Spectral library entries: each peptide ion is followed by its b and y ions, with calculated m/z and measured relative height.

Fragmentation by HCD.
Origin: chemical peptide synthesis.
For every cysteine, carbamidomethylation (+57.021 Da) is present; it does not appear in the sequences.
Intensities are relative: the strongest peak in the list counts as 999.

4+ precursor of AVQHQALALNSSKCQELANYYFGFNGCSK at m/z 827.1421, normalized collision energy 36
(147.113; 180) (y1+)
(171.113; 150) (b2+)
(234.145; 180) (y2+)
(299.171; 160) (b3+)
(394.175; 250) (y3+)
(410.227; 60) (b8++)
(436.230; 140) (b4+)
(451.197; 460) (y4+)
(564.289; 300) (b5+)
(565.240; 390) (y5+)
(635.326; 500) (b6+)
(712.308; 220) (y6+)
(748.410; 609) (b7+)
(769.330; 999) (y7+)
(818.915; 120) (b15++)
(819.447; 809) (b8+)
(883.436; 310) (b16++)
(916.398; 759) (y8+)
(932.531; 220) (b9+)
(975.497; 90) (b18++)
(1032.518; 170) (b19++)
(1046.574; 140) (b10+)
(1079.462; 350) (y9+)
(1220.638; 70) (b12+)
(1242.525; 80) (y10+)

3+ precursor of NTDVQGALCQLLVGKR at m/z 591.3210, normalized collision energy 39
(175.119; 639) (y1+)
(216.098; 839) (b2+)
(286.698; 40) (y5++)
(303.214; 110) (y2+)
(331.125; 270) (b3+)
(360.235; 889) (y3+)
(407.269; 30) (y7++)
(430.193; 60) (b4+)
(459.304; 849) (y4+)
(487.284; 240) (y8++)
(543.826; 160) (y9++)
(572.388; 999) (y5+)
(579.345; 40) (y10++)
(607.856; 160) (y11++)
(671.885; 90) (y12++)
(685.472; 829) (y6+)
(721.419; 30) (y13++)
(813.531; 679) (y7+)
(973.561; 989) (y8+)
(1086.645; 440) (y9+)
(1157.682; 200) (y10+)
(1214.704; 619) (y11+)
(1342.762; 90) (y12+)

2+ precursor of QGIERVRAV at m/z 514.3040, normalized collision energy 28
(118.086; 150) (y1+)
(186.087; 180) (b2+)
(189.123; 210) (y2+)
(299.171; 130) (b3+)
(300.701; 769) (y5++)
(345.224; 270) (y3+)
(420.246; 999) (b7++)
(428.214; 100) (b4+)
(444.293; 420) (y4+)
(450.275; 160) (y8++)
(455.764; 719) (b8++)
(600.394; 180) (y5+)

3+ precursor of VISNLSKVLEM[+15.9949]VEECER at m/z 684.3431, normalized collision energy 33
(175.119; 310) (y1+)
(213.160; 869) (b2+)
(300.192; 80) (b3+)
(414.235; 70) (b4+)
(464.192; 300) (y3+)
(542.324; 60) (b10++)
(593.235; 529) (y4+)
(719.339; 210) (y11++)
(722.277; 919) (y5+)
(742.446; 190) (b7+)
(762.855; 440) (y12++)
(819.397; 210) (y13++)
(821.346; 609) (y6+)
(876.419; 100) (y14++)
(919.935; 999) (y15++)
(968.381; 390) (y7+)
(1097.424; 440) (y8+)
(1210.508; 629) (y9+)
(1309.576; 370) (y10+)

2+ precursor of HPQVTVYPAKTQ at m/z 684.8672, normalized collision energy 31
(147.076; 240) (y1+)
(235.119; 999) (b2+)
(248.124; 699) (y2+)
(376.219; 360) (y3+)
(544.309; 709) (y5+)
(561.309; 140) (b10++)
(611.833; 280) (b11++)
(616.338; 629) (y11++)
(662.362; 270) (b6+)
(707.372; 270) (y6+)
(825.425; 709) (b7+)
(993.515; 490) (b9+)
(1006.557; 210) (y9+)
(1121.610; 300) (b10+)
(1134.615; 310) (y10+)
(1231.668; 250) (y11+)

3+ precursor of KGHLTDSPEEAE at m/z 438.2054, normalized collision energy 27
(148.060; 999) (y1+)
(219.098; 330) (y2+)
(323.183; 40) (b3+)
(370.190; 120) (b7++)
(418.717; 260) (b8++)
(436.267; 80) (b4+)
(483.238; 519) (b9++)
(537.314; 20) (b5+)
(547.759; 500) (b10++)
(583.278; 80) (b11++)
(652.341; 60) (b6+)
(739.373; 190) (b7+)
(965.469; 130) (b9+)
(1094.511; 40) (b10+)

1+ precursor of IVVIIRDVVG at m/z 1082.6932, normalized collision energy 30
(213.160; 380) (b2+)
(312.228; 999) (b3+)
(425.312; 779) (b4+)
(538.396; 290) (b5+)
(658.388; 220) (y6+)
(694.497; 659) (b6+)
(809.524; 769) (b7+)
(908.593; 230) (b8+)
(1007.661; 649) (b9+)